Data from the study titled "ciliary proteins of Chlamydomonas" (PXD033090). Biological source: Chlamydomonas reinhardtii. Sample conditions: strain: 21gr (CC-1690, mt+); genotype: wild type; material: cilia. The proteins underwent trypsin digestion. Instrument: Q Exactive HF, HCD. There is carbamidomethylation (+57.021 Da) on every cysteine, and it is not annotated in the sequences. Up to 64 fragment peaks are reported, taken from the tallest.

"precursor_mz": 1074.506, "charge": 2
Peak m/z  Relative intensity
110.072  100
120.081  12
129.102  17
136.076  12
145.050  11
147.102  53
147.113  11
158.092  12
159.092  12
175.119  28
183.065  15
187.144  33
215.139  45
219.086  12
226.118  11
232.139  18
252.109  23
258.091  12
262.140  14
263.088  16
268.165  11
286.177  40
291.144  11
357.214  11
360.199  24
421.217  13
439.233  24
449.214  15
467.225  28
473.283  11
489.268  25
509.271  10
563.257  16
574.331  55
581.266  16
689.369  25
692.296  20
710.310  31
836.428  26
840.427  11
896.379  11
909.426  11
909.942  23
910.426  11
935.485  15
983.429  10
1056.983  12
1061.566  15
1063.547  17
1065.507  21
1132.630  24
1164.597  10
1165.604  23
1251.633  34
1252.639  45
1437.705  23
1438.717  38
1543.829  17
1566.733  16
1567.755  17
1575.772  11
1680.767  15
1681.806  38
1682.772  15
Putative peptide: ESLHNEWSTQ[Deamidated]VFDTIQGR, weak; or ESLHNEWSTQVFDTIQGR via the M+1 peak, very weak
The 1 Da shift has two readings: isotope or deamidation.
Source protein: Flagellar associated protein (CHLRE_03g145387v5, A0A2K3DV98) | Residues: 139-156 | Species: Chlamydomonas reinhardtii | Neutral mass: 2146.997 Da
Marked peaks (best match):
| m/z | ion |
|---|---|
| 110.072 | H immonium |
| 574.331 | y5 |
| 1252.639 | y11 |
| 215.139 | int. TI |
| 1438.717 | y12 |
| 1681.806 | y14 |
| 187.144 | int. TI-CO |
| 710.310 | b6 |
| 175.119 | y1 |
| 467.225 | b4 |
| 836.428 | y7 |
| 689.369 | y6 |
| 360.199 | y3 |
| 439.233 | a4 |
| 1165.604 | y10 |
| 909.942 | y15^2+ |
| 252.109 | int. HN |
| 1065.507 | parent-H2O^2+ |
| 692.296 | b6-H2O |
| 232.139 | y2 |
| 1567.755 | y13 |
| 581.266 | b5 |
| 563.257 | b5-H2O |
| 449.214 | b4-H2O |
| 935.485 | y8 |
| 120.081 | F immonium |
| 158.092 | y1-NH3 |
| 159.092 | W immonium |
| 473.283 | y4 |
| 896.379 | b7 |
| 983.429 | b8 |